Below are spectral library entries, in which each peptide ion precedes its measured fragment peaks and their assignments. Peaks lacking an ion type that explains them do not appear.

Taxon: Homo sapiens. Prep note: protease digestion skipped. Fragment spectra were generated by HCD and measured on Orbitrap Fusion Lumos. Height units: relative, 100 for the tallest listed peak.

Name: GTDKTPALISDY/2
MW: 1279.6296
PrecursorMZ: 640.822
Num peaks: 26
136.0757 69 immonium Y
159.0764 7 b2
169.0971 8 int(PA)
173.1281 9 int(IS-CO)
175.0718 10 int(SD-CO)
182.0811 92 y1
199.1800 11 int(LI-CO)
201.1230 13 int(IS)
203.0662 31 int(SD)
227.1754 7 int(LI)
279.0978 7 y2-H2O
282.1811 11 int(PAL)
297.1079 50 y2
298.1396 8 int(ISD-H2O)
316.1502 11 int(ISD)
384.1402 26 y3
402.1997 12 b4
503.2468 16 b5
612.3140 11 y11^2+
671.3349 39 b7
766.4056 24 b8-H2O
784.4203 100 b8
879.4925 26 b9-H2O
897.5063 40 b9
984.5312 10 b10
1099.5531 19 b11
Probability: 99%